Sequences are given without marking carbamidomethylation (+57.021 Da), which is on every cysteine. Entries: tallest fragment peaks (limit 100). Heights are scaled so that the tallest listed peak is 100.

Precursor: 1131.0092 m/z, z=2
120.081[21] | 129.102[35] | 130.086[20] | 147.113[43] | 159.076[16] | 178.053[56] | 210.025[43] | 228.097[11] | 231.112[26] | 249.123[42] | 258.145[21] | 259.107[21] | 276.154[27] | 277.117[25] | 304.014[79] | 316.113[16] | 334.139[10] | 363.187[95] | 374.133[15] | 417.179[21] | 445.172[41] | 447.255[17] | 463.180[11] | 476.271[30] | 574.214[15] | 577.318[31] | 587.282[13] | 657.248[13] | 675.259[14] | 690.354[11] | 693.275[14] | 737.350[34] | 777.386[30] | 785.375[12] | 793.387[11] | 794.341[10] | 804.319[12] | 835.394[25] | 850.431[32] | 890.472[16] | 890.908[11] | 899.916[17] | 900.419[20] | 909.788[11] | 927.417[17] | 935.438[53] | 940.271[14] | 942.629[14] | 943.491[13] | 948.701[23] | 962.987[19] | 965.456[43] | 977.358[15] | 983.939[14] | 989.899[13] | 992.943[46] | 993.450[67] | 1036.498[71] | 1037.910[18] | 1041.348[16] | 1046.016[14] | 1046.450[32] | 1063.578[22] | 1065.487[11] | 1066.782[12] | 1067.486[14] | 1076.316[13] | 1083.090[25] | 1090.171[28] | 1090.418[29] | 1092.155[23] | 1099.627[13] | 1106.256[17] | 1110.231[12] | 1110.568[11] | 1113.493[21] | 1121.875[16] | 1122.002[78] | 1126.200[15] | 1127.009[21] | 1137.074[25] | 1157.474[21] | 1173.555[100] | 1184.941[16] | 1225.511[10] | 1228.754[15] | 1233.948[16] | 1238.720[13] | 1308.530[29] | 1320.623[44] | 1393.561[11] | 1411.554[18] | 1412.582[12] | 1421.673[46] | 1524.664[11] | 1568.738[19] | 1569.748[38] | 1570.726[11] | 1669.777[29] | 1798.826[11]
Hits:
  EFN(+0.98)AETFTFHADICTLSEK | 0.99
Chemical formula: C100H145N23O35S
Precursor mass error: +2.0 ppm
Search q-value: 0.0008
Order taken from the database: E1-F2
Fragment assignments: 120.081 [Imm-F], 129.102 [y1-H2O], 130.086 [y1-NH3], 147.113 [y1], 249.123 [a2], 258.145 [y2-H2O], 259.107 [b2-H2O], 276.154 [y2], 277.117 [b2], 316.113 [internal-N(+0.98)AE], 334.139 [internal-FN(+0.98)A], 363.187 [y3], 374.133 [b3-H2O], 445.172 [b4-H2O], 463.180 [b4], 476.271 [y4], 574.214 [b5-H2O], 577.318 [y5], 587.282 [y10++], 675.259 [b6-H2O], 693.275 [b6], 737.350 [y6], 835.394 [y14++], 850.431 [y7], 890.908 [y15-H2O++], 899.916 [y15++], 900.419 [y15++ iso1], 935.438 [y16++], 965.456 [y8], 983.939 [y17-H2O++], 992.943 [y17++], 993.450 [y17++ iso1], 1036.498 [y9], 1122.002 [precursor-H2O++], 1173.555 [y10], 1225.511 [b10], 1320.623 [y11], 1393.561 [b12-H2O], 1421.673 [y12], 1524.664 [b13], 1568.738 [y13], 1669.777 [y14], 1798.826 [y15]

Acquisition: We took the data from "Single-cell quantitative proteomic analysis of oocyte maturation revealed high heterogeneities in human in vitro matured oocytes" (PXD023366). The sample was prepared from Homo sapiens. Sample details: material: oocyte (single cell); time: metaphase II; treatment: in vitro maturation. Digest: trypsin. Instrument: Q Exactive HF (fragmentation by HCD).